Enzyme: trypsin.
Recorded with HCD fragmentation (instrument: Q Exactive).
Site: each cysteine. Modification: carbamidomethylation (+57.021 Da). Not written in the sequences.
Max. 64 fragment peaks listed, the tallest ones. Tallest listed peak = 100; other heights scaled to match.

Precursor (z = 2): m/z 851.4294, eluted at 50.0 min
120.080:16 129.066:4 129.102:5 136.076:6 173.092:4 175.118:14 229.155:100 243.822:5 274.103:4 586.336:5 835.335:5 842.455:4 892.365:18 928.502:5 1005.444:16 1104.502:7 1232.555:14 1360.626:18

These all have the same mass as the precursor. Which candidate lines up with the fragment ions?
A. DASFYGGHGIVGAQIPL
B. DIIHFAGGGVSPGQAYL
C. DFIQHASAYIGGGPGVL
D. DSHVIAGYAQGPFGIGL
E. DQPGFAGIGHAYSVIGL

A, sequence DASFYGGHGIVGAQIPL. A count of matched b and y ions gives 8 for A, 0 for B, 0 for C, 0 for D and 0 for E.

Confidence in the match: secure, 99%
Peaks accounted for: [(229.155, "y2"), (1360.626, "b14"), (892.365, "b9"), (1005.444, "b10"), (120.080, "F immonium"), (1232.555, "b13"), (1104.502, "b11"), (136.076, "Y immonium"), (835.335, "b8"), (274.103, "b3"), (129.066, "int. GA")]